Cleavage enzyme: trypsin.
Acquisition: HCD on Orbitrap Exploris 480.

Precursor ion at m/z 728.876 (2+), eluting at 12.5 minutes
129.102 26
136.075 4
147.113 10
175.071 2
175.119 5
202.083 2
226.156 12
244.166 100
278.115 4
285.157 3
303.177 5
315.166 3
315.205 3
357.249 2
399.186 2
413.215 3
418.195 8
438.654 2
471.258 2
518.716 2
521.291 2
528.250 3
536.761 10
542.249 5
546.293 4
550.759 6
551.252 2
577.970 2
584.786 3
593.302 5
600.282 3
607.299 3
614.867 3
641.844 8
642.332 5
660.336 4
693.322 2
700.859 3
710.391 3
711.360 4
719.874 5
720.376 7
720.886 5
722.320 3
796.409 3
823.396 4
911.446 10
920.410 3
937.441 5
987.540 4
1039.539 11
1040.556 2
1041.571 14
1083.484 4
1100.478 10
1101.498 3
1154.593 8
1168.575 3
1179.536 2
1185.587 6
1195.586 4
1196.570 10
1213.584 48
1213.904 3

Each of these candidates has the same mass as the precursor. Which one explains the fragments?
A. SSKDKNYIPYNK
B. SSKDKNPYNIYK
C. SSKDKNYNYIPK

C = SSKDKNYNYIPK.

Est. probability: 99%
What each peak is:
ion	m/z
y_1	147.113
y_2	244.166
y_3	357.249
y_7	911.446
y_8	1039.539
y_9	1154.593
y_10²⁺	641.844
b_2	175.071
b_4	418.195
b_5	546.293
b_6	660.336
b_7	823.396
b_8	937.441
b_9²⁺	550.759
b_10	1213.584
b_10²⁺	607.299
y_1-H2O	129.102
y_2-H2O	226.156
b_3-H2O	285.157
b_6-H2O	642.332
b_8-NH3	920.410
b_9-NH3	1083.484
b_9-NH3²⁺	542.249
b_10-H2O	1195.586
b_10-NH3	1196.570
a_10	1185.587
prec-H2O²⁺	719.874
prec-NH3²⁺	720.376
int. NY	278.115
imm Y	136.075